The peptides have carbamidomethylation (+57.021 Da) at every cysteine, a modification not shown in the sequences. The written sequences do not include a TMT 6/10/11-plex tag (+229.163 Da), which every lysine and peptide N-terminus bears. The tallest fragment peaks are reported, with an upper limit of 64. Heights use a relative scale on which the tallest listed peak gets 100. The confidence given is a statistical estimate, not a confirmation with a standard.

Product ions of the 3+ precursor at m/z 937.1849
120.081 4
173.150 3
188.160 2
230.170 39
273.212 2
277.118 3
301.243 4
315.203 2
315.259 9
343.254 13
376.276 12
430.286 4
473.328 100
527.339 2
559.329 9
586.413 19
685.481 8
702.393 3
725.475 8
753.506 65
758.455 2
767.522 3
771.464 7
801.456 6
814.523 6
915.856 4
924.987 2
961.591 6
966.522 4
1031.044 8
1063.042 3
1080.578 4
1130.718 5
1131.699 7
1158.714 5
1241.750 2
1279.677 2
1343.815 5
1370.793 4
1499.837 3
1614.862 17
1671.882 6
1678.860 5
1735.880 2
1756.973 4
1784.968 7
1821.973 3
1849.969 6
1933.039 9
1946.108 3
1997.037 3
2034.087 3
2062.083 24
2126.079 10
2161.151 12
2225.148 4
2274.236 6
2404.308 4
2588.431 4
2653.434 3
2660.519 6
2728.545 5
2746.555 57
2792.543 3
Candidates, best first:
1. ISEIEKM[Oxidation]EEDGLFEVLPK - 99%
Elemental formula: C118[13C]12H212N23[15N]3O39S; Calculated mass: 2808.5439 Da; Mass error: -3.9 ppm; Cleavages seen: 13 of 17; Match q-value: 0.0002; From protein: Small ribosomal subunit protein uS2 (rpsB, P66543); Species: Staphylococcus aureus; Order not fixed by the main ion series: I4-E5, M7-D10
Ion assignments:
120.081 4 = F immonium
173.150 3 = unknown
188.160 2 = unknown
230.170 39 = cleaved tag
273.212 2 = unknown
277.118 3 = unknown
301.243 4 = unknown
315.203 2 = unknown
315.259 9 = a1
343.254 13 = b1
376.276 12 = y1
430.286 4 = b2
473.328 100 = y2
527.339 2 = unknown
559.329 9 = b3
586.413 19 = y3
685.481 8 = y4
702.393 3 = unknown
725.475 8 = unknown
753.506 65 = unknown
758.455 2 = unknown
767.522 3 = unknown
771.464 7 = unknown
801.456 6 = b5
814.523 6 = y5
915.856 4 = precursor-CH4SO^3
924.987 2 = b12^2
961.591 6 = y6
966.522 4 = unknown
1031.044 8 = unknown
1063.042 3 = b14^2
1080.578 4 = unknown
1130.718 5 = a6
1131.699 7 = y8
1158.714 5 = b6
1241.750 2 = b7-CH4SO
1279.677 2 = unknown
1343.815 5 = unknown
1370.793 4 = b8-CH4SO
1499.837 3 = b9-CH4SO
1614.862 17 = b10-CH4SO
1671.882 6 = b11-CH4SO
1678.860 5 = b10
1735.880 2 = b11
1756.973 4 = unknown
1784.968 7 = b12-CH4SO
1821.973 3 = unknown
1849.969 6 = unknown
1933.039 9 = unknown
1946.108 3 = unknown
1997.037 3 = unknown
2034.087 3 = unknown
2062.083 24 = unknown
2126.079 10 = unknown
2161.151 12 = unknown
2225.148 4 = unknown
2274.236 6 = unknown
2404.308 4 = unknown
2588.431 4 = unknown
2653.434 3 = unknown
2660.519 6 = unknown
2728.545 5 = unknown
2746.555 57 = unknown
2792.543 3 = unknown

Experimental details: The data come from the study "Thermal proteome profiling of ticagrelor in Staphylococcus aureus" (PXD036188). Taxon: Staphylococcus aureus. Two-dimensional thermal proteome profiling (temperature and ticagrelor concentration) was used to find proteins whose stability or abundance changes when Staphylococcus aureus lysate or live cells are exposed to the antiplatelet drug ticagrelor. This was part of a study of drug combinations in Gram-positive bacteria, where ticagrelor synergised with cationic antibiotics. Sample conditions: tmt mix: ticagrelor doses and temperatures (2D thermal proteome profiling). Digestion: trypsin. Instrument = Q Exactive.